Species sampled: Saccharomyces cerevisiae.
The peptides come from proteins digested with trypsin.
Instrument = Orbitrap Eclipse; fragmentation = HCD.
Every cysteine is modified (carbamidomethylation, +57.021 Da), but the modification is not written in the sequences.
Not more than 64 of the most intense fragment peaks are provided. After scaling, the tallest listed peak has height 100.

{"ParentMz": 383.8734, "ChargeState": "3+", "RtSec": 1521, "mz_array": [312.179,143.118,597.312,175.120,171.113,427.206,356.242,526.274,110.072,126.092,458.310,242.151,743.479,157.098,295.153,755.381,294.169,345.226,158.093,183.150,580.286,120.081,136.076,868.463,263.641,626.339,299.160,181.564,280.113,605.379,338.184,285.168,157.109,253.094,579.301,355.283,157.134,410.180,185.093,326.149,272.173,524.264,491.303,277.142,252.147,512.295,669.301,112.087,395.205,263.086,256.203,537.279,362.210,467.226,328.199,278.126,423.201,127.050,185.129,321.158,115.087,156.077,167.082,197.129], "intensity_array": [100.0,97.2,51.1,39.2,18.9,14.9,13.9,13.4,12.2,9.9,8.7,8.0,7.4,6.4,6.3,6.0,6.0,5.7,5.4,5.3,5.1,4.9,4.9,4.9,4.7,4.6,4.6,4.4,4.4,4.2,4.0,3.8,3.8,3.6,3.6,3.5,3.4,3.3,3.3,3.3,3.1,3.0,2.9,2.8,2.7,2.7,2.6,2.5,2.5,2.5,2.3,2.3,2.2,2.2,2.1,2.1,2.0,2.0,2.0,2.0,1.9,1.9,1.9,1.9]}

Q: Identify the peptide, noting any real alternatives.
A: PSPLENSLHR
Certainty: 0.99

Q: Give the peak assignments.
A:
110.072	Imm-H
112.087	Imm-R-NH3
157.098	a_2
157.109	y_1-H2O
158.093	y_1-NH3
167.082	b_2-H2O
175.120	y_1
185.093	b_2
294.169	y_2-H2O
295.153	y_2-NH3
312.179	y_2
338.184	int. SLH
512.295	y_4
626.339	y_5
755.381	y_6
868.463	y_7